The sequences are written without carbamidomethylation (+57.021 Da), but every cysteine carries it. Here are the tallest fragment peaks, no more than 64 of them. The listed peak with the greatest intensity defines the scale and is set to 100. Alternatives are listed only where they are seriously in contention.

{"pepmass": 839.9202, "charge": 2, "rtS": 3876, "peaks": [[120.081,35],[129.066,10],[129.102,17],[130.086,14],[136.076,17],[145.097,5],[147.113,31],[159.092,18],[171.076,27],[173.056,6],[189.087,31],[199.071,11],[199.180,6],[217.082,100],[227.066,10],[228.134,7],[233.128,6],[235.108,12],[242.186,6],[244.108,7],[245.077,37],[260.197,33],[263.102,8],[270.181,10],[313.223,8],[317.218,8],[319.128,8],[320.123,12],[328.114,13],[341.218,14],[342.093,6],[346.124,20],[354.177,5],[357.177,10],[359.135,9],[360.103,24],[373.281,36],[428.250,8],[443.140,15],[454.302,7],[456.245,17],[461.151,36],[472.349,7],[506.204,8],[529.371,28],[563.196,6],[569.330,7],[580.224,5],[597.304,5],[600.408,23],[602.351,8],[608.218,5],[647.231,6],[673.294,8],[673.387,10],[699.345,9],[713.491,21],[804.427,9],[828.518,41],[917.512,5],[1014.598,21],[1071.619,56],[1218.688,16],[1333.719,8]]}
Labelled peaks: 147.11 y1 +K, 260.20 y2 +L, 373.28 y3 +I, 472.35 y4 +V, 529.37 y5 +G, 600.41 y6 +A, 713.49 y7 +L, 828.52 y8 +D, 1014.60 y9 +W, 1071.62 y10 +G, 1218.69 y11 +F, 1333.72 y12 +D, 217.08 b2 +TD, 346.12 b3 +E, 461.15 b4 +D, 608.22 b5 +F, 129.10 y1-H2O, 130.09 y1-NH3, 242.19 y2-H2O, 199.07 b2-H2O, 328.11 b3-H2O, 443.14 b4-H2O, 647.23 b6-H2O, 189.09 a2, 580.22 a5, 129.07 internal AG, 227.07 internal DE-H2O, 228.13 internal AGV, 235.11 internal DF-CO, 244.11 internal GW, 245.08 internal DE, 263.10 internal DF, 270.18 internal GVI, 341.22 internal LAGV, 342.09 internal DED-H2O, 357.18 internal DLAG, 359.14 internal GWD, 360.10 internal DED, 506.20 internal DFGW, 120.08 imm(F), 159.09 imm(W)
Top hit: TDEDFGWDLAGVILK (0.99)
Elemental formula: C77H115N17O25
Monoisotopic mass: 1677.8250 Da
Explained intensity: 80%
Bonds covered: 13 of 14
Source protein: Lipoprotein NlpI (nlpI, B6ENE7)
Residues: 196-210
Neutral mass: 1677.826 Da
Probable co-eluting peptide: FGDPAANPYLSYSAM(ox)LMAGLDGIK, charge 3, m/z 840.07; its peaks: 317.22 y3, 320.12 b3, 602.35 y6, 673.29 b7, 673.39 y7, 804.43 y8, 917.51 y9

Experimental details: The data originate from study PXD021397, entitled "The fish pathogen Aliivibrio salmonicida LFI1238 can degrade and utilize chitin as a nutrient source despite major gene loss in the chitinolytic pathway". Species sampled: Aliivibrio salmonicida LFI1238. Sample conditions: strain: LFI1238; medium: minimal medium with 1% beta-chitin as sole carbon source; time: mid-exponential phase. Proteolysis was carried out with trypsin. Recorded with HCD fragmentation (instrument: Q Exactive).